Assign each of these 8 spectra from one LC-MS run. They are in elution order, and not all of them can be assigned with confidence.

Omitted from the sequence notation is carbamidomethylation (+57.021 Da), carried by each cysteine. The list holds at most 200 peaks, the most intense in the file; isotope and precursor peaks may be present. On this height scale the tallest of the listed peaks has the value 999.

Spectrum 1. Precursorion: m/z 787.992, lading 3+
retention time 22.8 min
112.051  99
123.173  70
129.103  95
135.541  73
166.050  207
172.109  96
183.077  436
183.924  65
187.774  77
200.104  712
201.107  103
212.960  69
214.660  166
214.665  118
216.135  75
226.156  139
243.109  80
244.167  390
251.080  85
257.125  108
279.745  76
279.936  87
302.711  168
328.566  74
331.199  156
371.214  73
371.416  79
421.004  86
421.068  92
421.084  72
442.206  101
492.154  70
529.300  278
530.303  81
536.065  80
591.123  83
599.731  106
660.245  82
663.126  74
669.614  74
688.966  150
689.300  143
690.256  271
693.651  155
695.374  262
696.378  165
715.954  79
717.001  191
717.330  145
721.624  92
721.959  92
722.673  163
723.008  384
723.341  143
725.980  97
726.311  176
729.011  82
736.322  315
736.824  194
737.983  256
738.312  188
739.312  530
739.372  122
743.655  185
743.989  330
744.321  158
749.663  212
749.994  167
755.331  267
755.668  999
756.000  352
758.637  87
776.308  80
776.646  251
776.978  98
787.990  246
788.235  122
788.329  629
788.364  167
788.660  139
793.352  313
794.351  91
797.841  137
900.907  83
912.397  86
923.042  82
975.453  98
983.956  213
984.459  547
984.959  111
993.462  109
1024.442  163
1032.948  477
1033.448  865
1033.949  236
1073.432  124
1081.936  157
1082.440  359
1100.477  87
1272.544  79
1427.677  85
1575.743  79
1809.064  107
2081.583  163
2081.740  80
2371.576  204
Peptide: AQGGQTQS[Phospho]PTKSHT[Phospho]PS[Phospho]PTSPK (0.40) / AQGGQTQS[Phospho]PTKS[Phospho]HTPS[Phospho]PTSPK (0.25) / AQGGQTQSPT[Phospho]KSHT[Phospho]PS[Phospho]PTSPK (0.10)
Fragment matches (best match):
- 129.103: y1-H2O
- 172.109: a2
- 183.077: b2-NH3
- 200.104: b2
- 201.107: b2+i
- 226.156: y2-H2O
- 243.109: int. QGG
- 244.167: y2
- 257.125: b3
- 331.199: y3
- 442.206: b5
- 529.300: y5
- 530.303: y5+i
- 599.731: y10(2+)
- 695.374: y7-H3PO4
- 696.378: y7-H3PO4+i
- 721.624: y19(3+)
- 721.959: y19(3+)+i
- 736.322: b14-H3PO4(2+)
- 736.824: b14-H3PO4(2+)+i
- 755.331: precursor-H3PO4(3+)
- 776.308: b14-H2O(2+)
- 787.990: precursor(3+)
- 788.329: precursor(3+)+i
- 788.660: precursor(3+)+2i
- 793.352: y7
- 794.351: y7+i
- 1032.948: y19-H3PO4(2+)
- 1033.448: y19-H3PO4(2+)+i
- 1033.949: y19-H3PO4(2+)+2i
- 1073.432: y19-NH3(2+)
- 1081.936: y19(2+)
- 1082.440: y19(2+)+i
- 1100.477: y10-H3PO4

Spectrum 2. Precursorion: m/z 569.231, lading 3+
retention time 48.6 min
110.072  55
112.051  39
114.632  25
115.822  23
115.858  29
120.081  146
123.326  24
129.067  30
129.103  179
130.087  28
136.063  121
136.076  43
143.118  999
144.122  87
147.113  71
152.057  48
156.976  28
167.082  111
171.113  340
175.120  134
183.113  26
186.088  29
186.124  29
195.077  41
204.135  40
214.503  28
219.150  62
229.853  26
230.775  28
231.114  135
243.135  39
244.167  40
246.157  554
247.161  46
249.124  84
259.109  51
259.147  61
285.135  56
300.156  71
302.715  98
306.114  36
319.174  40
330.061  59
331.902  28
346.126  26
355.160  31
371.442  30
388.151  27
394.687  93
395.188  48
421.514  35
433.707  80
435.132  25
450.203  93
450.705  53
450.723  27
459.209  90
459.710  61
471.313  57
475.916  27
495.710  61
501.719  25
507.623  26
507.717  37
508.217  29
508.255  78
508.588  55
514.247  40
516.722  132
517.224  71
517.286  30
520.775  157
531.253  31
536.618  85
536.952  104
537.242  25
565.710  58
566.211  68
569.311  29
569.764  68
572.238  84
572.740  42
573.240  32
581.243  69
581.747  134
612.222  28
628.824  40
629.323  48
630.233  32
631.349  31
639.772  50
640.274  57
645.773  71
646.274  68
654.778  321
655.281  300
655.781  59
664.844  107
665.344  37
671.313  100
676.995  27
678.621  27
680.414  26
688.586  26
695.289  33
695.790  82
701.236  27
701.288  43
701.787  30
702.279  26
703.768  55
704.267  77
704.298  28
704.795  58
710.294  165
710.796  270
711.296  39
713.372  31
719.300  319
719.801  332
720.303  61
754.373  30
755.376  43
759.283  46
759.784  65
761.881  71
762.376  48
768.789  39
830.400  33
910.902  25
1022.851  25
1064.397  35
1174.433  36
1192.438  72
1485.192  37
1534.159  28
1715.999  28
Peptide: GIEFEDES[Phospho]SDRDAR (0.55) / GIEFEDESS[Phospho]DRDAR (0.45)
Fragment matches (best match):
- 120.081: imm(F)
- 143.118: a2
- 144.122: a2+i
- 171.113: b2
- 175.120: y1
- 243.135: int. IE
- 246.157: y2
- 247.161: y2+i
- 259.147: y4(2+)
- 300.156: b3
- 394.687: y7-H3PO4(2+)
- 395.188: y7-H3PO4(2+)+i
- 459.209: y8-H3PO4(2+)
- 459.710: y8-H3PO4(2+)+i
- 516.722: y9-H3PO4(2+)
- 517.224: y9-H3PO4(2+)+i
- 517.286: y4
- 565.710: y9(2+)
- 566.211: y9(2+)+i
- 581.243: y10-H3PO4(2+)
- 630.233: y10(2+)
- 654.778: y11-H3PO4(2+)
- 655.281: y11-H3PO4(2+)+i
- 655.781: y11-H3PO4(2+)+2i
- 703.768: y11(2+)
- 704.267: y11(2+)+i
- 719.300: y12-H3PO4(2+)
- 719.801: y12-H3PO4(2+)+i
- 720.303: y12-H3PO4(2+)+2i
- 759.283: y12-H2O(2+)
- 759.784: y12-H2O(2+)+i

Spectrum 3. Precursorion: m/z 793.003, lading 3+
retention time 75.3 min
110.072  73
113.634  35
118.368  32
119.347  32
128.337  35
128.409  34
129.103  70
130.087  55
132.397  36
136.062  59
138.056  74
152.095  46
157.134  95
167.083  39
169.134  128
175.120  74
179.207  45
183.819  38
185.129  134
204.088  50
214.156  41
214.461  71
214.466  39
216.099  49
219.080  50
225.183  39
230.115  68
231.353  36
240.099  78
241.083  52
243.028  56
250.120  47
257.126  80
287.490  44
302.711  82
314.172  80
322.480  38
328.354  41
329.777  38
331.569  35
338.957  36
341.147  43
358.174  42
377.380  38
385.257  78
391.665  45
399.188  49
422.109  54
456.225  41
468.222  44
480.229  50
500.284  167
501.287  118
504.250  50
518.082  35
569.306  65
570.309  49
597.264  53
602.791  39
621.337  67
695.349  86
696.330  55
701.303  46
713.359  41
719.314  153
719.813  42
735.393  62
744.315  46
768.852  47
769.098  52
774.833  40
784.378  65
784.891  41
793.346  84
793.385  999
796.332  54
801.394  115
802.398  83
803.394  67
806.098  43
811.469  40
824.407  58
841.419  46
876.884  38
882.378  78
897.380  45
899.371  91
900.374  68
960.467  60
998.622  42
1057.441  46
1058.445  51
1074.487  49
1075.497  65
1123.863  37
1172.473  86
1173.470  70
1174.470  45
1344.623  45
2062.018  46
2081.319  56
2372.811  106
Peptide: QQTQQVQS[Phospho]PVDSATMS[Phospho]PVER at M+1 (0.99)
Modifications: phosphorylation on S8 and phosphorylation on S16
Fragment matches:
- 175.120: y1
- 240.099: b2-NH3
- 257.126: b2
- 341.147: b3-NH3
- 358.174: b3
- 399.188: int. PVDS
- 468.222: b4-H2O
- 500.284: y4
- 501.287: y4+i
- 569.306: y5-H3PO4
- 570.309: y5-H3PO4+i
- 597.264: b5-NH3
- 695.349: b6-H2O
- 696.330: b6-NH3
- 713.359: b6
- 719.314: y13-H3PO4(2+)
- 719.813: y13-H3PO4(2+)+i
- 801.394: y7-H3PO4
- 802.398: y7-H3PO4+i
- 841.419: b7
- 899.371: y7
- 900.374: y7+i
- 1057.441: y9
- 1058.445: y9+i
- 1074.487: y10-H3PO4
- 1075.497: y10-H3PO4+i
- 1172.473: y10
- 1173.470: y10+i
- 1174.470: y10+2i

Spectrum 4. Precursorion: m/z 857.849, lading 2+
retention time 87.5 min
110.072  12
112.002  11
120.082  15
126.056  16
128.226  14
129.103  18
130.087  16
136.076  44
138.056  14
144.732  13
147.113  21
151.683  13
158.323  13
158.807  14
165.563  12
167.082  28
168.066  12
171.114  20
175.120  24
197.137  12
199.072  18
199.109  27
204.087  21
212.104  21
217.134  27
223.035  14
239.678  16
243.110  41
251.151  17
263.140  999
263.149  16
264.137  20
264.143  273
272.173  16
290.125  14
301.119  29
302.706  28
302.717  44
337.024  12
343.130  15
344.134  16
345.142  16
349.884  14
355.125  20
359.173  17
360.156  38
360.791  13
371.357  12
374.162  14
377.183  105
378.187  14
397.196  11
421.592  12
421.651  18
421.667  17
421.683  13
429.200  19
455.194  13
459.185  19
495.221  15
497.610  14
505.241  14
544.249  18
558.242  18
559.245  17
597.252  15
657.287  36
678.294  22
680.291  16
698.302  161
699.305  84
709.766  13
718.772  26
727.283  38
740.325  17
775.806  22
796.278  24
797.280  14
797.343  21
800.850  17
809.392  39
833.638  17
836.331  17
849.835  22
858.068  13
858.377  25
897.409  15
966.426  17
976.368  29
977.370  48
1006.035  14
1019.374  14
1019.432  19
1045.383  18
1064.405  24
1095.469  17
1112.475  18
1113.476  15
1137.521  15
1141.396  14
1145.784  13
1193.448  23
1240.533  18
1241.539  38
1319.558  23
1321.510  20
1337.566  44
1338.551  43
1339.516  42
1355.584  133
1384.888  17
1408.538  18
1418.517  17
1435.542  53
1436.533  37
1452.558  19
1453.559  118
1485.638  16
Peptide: TPTEEGT[Phospho]PTSEQNPF (0.98)
Modifications: phosphorylation on T7
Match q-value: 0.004
Fragment matches:
- 120.082: imm(F)
- 171.114: a2
- 199.109: b2
- 212.104: int. NP
- 243.110: int. QN
- 263.140: y2
- 264.143: y2+i
- 345.142: int. SEQ
- 359.173: y3-H2O
- 360.156: y3-NH3
- 377.183: y3
- 378.187: y3+i
- 429.200: b4
- 459.185: int. SEQN
- 505.241: y4
- 558.242: b5
- 597.252: b6-H2O
- 657.287: int. PTSEQN
- 698.302: b7-H3PO4
- 699.305: b7-H3PO4+i
- 796.278: b7
- 797.280: b7+i
- 976.368: b9-H2O
- 1112.475: b11-H3PO4
- 1113.476: b11-H3PO4+i
- 1240.533: b12-H3PO4
- 1435.542: b13-NH3
- 1436.533: b13-NH3+i
- 1452.558: b13

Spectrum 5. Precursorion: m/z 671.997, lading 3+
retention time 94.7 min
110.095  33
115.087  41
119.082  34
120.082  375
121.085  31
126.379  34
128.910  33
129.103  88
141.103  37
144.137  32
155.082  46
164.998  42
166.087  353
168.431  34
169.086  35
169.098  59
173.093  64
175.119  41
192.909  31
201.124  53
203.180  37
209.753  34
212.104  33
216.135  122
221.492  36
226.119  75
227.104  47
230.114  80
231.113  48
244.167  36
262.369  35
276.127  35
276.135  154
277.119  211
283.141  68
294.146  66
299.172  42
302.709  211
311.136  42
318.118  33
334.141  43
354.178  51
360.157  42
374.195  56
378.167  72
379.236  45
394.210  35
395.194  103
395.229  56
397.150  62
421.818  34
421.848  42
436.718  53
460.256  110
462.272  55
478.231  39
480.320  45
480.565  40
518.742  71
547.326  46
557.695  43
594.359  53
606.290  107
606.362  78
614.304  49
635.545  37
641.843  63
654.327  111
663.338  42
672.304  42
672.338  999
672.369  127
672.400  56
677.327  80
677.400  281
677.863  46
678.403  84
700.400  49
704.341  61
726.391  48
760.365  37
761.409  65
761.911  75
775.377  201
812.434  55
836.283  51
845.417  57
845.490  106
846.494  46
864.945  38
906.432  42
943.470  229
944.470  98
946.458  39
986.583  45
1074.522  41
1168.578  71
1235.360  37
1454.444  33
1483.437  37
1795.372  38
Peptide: SKT[Phospho]PPLAPAPQGPPEATQF (0.95)
Modifications: phosphorylation on T3
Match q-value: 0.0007
Fragment matches:
- 120.082: imm(F)
- 121.085: imm(F)+i
- 166.087: y1
- 216.135: b2
- 276.135: y2-H2O
- 277.119: y2-NH3
- 283.141: int. PQG
- 294.146: y2
- 299.172: b3-H3PO4
- 354.178: int. APQG
- 378.167: y3-NH3
- 379.236: int. PPLA
- 394.210: int. PAPQ
- 395.194: y3
- 397.150: b3
- 436.718: b8(2+)
- 547.326: int. PPLAPA
- 606.290: int. PQGPPE
- 606.362: b6-H3PO4
- 677.400: b7-H3PO4
- 678.403: b7-H3PO4+i
- 704.341: b6
- 761.409: b16-H3PO4(2+)
- 761.911: b16-H3PO4(2+)+i
- 775.377: b7
- 845.490: b9-H3PO4
- 846.494: b9-H3PO4+i
- 943.470: b9
- 944.470: b9+i
- 1168.578: b11

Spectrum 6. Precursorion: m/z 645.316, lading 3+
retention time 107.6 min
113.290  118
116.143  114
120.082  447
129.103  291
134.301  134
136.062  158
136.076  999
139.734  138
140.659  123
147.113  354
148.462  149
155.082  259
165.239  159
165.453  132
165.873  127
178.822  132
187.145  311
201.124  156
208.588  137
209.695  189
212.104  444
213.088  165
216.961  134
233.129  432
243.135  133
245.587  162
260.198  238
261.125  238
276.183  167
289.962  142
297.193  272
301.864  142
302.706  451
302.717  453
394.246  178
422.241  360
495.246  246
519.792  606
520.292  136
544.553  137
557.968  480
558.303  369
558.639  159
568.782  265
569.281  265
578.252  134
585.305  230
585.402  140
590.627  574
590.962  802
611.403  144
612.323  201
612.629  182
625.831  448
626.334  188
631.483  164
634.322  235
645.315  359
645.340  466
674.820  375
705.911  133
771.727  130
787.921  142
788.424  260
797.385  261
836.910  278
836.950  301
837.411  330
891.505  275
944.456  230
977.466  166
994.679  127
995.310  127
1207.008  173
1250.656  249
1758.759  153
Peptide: YPGGPLPDFPNHS[Phospho]LTLK at M+1 (0.70) / YPGGPLPDFPNHSLT[Phospho]LK at M+1 (0.20)
Fragment matches (best match):
- 120.082: imm(F)
- 129.103: y1-H2O
- 136.076: imm(Y)
- 147.113: y1
- 212.104: int. PGG
- 233.129: a2
- 260.198: y2
- 261.125: b2
- 422.241: int. PGGPL
- 495.246: y8(2+)
- 519.792: y9-H3PO4(2+)
- 520.292: y9-H3PO4(2+)+i
- 568.782: y9(2+)
- 569.281: y9(2+)+i
- 585.305: b6
- 590.627: y16(3+)
- 590.962: y16(3+)+i
- 612.323: precursor-H3PO4(3+)
- 625.831: y11-H3PO4(2+)
- 626.334: y11-H3PO4(2+)+i
- 674.820: y11(2+)
- 787.921: y15-H3PO4(2+)
- 788.424: y15-H3PO4(2+)+i
- 797.385: b8
- 836.910: y15(2+)
- 837.411: y15(2+)+i
- 891.505: y8-H3PO4
- 944.456: b9
- 1250.656: y11-H3PO4

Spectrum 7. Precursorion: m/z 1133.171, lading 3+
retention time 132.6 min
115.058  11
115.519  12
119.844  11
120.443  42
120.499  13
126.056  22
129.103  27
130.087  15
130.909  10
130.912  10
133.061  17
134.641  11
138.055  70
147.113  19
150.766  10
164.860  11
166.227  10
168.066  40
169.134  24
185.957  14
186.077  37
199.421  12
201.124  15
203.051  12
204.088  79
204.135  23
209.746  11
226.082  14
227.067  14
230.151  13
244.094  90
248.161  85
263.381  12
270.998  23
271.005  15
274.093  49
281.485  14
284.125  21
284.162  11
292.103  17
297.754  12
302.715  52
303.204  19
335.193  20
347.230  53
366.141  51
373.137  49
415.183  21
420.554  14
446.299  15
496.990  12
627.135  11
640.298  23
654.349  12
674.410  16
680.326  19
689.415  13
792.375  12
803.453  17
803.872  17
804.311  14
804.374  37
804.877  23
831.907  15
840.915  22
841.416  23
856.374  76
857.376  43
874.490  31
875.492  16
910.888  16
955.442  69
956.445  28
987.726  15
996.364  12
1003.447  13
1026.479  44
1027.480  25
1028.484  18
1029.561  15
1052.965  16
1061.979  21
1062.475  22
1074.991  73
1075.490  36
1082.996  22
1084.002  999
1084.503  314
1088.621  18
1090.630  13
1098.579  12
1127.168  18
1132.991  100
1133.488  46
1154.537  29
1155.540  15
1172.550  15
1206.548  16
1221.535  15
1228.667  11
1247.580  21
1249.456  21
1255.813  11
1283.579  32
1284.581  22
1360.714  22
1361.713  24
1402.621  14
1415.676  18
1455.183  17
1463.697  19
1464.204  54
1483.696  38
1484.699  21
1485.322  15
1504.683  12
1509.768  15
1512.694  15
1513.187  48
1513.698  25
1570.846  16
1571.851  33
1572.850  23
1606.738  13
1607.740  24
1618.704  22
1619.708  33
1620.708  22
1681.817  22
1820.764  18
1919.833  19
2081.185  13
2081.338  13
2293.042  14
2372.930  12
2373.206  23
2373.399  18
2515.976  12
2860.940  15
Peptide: DQEPTTDMLKQDS[Phospho]FPVSLEQAVTDSAM[Oxidation]TSK at M+2 (0.70) / DQEPTTDMLKQ[Deamidated]DS[Phospho]FPVSLEQAVTDSAM[Oxidation]TSK at M+1 (0.10) / DQEPTTDMLKQDSFPVS[Phospho]LEQAVTDSAM[Oxidation]TSK at M+2 (0.05)
Fragment matches (best match):
- 129.103: y1-H2O
- 130.087: y1-NH3
- 147.113: y1
- 226.082: b2-H2O
- 227.067: b2-NH3
- 244.094: b2
- 335.193: y3
- 373.137: b3
- 640.298: y6
- 792.375: y8-CH4SO
- 831.907: y16-NH3(2+)
- 856.374: y8
- 857.376: y8+i
- 955.442: y9
- 956.445: y9+i
- 1026.479: y10
- 1027.480: y10+i
- 1028.484: y10+2i
- 1154.537: y11
- 1155.540: y11+i
- 1283.579: y12
- 1284.581: y12+i
- 1402.621: b12
- 1483.696: y14
- 1484.699: y14+i
- 1618.704: b14-H3PO4
- 1619.708: b14-H3PO4+i
- 1620.708: b14-H3PO4+2i

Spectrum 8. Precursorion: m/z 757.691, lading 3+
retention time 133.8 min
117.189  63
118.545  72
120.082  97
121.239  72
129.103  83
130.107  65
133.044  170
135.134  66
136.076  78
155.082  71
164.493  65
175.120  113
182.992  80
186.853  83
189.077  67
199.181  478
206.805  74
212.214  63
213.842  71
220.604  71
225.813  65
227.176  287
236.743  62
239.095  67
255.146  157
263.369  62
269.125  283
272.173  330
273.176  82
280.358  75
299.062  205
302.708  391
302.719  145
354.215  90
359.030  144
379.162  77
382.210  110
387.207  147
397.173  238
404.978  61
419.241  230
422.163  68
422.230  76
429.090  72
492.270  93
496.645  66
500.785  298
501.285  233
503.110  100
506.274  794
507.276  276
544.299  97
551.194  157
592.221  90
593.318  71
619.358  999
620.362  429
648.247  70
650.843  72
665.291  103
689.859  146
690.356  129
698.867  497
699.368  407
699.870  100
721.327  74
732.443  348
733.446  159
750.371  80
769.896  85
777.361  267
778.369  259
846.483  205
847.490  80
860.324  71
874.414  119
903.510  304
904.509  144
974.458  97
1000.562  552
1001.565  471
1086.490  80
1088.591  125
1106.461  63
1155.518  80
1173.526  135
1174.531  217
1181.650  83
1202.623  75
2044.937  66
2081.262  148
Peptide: LLCSYGT[Phospho]PPDSPGNLLSFPR (0.70) / LLCS[Phospho]YGTPPDSPGNLLSFPR (0.30)
Fragment matches (best match):
- 120.082: imm(F)
- 133.044: imm(C(cam))
- 136.076: imm(Y)
- 155.082: int. PG
- 175.120: y1
- 199.181: a2
- 227.176: b2
- 255.146: y2-NH3
- 269.125: int. PGN
- 272.173: y2
- 273.176: y2+i
- 382.210: int. PGNL
- 387.207: b3
- 397.173: int. PPDS
- 419.241: y3
- 492.270: y9-NH3(2+)
- 500.785: y9(2+)
- 501.285: y9(2+)+i
- 506.274: y4
- 507.276: y4+i
- 544.299: y10(2+)
- 619.358: y5
- 620.362: y5+i
- 689.859: y13-H2O(2+)
- 690.356: y13-H2O(2+)+i
- 698.867: y13(2+)
- 699.368: y13(2+)+i
- 699.870: y13(2+)+2i
- 732.443: y6
- 733.446: y6+i
- 777.361: b7-H3PO4
- 778.369: b7-H3PO4+i
- 846.483: y7
- 847.490: y7+i
- 874.414: b8-H3PO4
- 903.510: y8
- 904.509: y8+i
- 1000.562: y9
- 1001.565: y9+i
- 1086.490: b10-H3PO4
- 1173.526: b11-H3PO4
- 1202.623: y11

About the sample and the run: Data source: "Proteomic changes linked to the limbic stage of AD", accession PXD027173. The sample material stems from Homo sapiens. Postmortem brain regions affected in the limbic stage of Alzheimer's disease (Braak III-IV) were compared with control brains by global proteomics, acetylation stoichiometry and phosphoproteomics. The regions are total hippocampus, CA1, entorhinal cortex and perirhinal cortex. Only 7 runs are deposited here, all from Alzheimer's disease tissue, mostly phosphoproteome runs. Sample details: material: brain tissue, perirhinal cortex; clinical group: Alzheimer's disease (Braak stage III-IV); extract: Fe(III)-IMAC phosphopeptide enrichment. Digestion: trypsin. The peptide ions were fragmented by HCD; the mass spectrometer was Q Exactive HF.